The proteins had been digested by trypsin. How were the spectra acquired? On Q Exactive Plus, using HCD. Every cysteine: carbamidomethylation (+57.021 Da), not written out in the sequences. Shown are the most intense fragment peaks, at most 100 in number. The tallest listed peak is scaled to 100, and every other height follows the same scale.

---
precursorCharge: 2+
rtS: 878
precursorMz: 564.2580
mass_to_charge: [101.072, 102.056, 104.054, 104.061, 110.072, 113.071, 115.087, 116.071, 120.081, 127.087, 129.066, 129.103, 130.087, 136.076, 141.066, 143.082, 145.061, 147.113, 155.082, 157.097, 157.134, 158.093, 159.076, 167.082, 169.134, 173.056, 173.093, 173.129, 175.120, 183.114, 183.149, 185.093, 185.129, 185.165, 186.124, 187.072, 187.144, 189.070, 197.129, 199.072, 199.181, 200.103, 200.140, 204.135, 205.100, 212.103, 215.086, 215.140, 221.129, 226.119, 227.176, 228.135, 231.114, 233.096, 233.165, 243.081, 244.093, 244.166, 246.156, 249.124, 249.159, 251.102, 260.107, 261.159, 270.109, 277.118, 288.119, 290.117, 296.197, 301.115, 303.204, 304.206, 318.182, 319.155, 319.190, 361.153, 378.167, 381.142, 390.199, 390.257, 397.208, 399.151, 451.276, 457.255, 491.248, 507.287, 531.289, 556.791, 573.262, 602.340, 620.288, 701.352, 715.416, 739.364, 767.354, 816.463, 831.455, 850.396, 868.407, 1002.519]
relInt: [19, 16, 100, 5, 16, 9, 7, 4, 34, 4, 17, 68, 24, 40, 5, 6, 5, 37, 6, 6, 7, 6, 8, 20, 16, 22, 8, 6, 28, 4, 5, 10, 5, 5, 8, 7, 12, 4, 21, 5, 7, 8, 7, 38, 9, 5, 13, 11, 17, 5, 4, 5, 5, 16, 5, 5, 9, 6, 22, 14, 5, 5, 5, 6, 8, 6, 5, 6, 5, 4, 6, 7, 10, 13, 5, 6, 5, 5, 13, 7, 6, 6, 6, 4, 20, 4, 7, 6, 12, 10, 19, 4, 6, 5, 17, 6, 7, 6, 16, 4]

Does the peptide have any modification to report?
No, none.

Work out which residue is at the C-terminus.
Residue: lysine (K).

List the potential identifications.
- AGMTFETADGK (prob. 0.99)

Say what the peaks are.
101.072 -> a2, 102.056 -> immonium E, 104.054 -> immonium M, 120.081 -> immonium F, 129.066 -> b2, 129.103 -> y1-H2O, 130.087 -> y1-NH3, 147.113 -> y1, 186.124 -> y2-H2O, 204.135 -> y2, 244.093 -> internal ADG, 260.107 -> b3, 270.109 -> internal TAD-H2O, 288.119 -> internal TAD, 290.117 -> internal GMT, 361.153 -> b4, 378.167 -> internal TFE, 390.199 -> y4, 491.248 -> y5, 620.288 -> y6, 767.354 -> y7, 850.396 -> y8-H2O, 868.407 -> y8

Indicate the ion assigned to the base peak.
The ion immonium M accounts for m/z 104.054: the immonium ion of methionine.